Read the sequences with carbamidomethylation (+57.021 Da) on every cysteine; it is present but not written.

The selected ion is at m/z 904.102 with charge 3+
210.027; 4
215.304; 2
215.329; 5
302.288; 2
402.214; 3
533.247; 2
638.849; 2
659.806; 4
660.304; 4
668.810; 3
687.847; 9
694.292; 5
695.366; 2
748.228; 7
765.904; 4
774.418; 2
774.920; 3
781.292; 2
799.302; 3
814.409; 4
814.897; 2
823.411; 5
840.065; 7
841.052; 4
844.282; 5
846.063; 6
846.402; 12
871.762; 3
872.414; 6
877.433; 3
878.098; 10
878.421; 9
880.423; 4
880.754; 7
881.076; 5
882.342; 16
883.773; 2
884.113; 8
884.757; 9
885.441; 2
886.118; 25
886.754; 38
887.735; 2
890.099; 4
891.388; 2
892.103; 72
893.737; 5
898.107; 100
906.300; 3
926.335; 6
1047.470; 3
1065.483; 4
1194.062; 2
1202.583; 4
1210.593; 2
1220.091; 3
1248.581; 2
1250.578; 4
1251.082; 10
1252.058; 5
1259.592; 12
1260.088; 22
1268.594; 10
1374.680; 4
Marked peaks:
parent-H2O^3: 898.107
b28-NH3^2: 1260.088
b28-H2O^2: 1259.592
b28^2: 1268.594
b15^2: 687.847
b17^2: 823.411
b17-H2O^2: 814.409
b27-NH3^2: 1202.583
y12: 1065.483
y14-NH3^2: 660.304
b15: 1374.680
b19^2: 880.423
b16^2: 765.904
y14-H2O^2: 659.806
y14^2: 668.810
y12-H2O: 1047.470
b4: 402.214
y12^2: 533.247
b17-NH3^2: 814.897
Candidate: SASRPARPGPAPGGDRDGGRGGYGGGGDR
Estimated confidence: 60%
Other possibilities: -
Observed mass: 2709.284 Da

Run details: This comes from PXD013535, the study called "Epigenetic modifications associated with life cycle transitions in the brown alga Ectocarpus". Source organism: Ectocarpus siliculosus. Experimental condition: strain: Ec32; material: histones from isolated nuclei; extract: acid-extracted histones, SDS-PAGE gel band, protease digest. Proteolysis: trypsin. MS2 spectra: HCD, acquired on Q Exactive HF-X.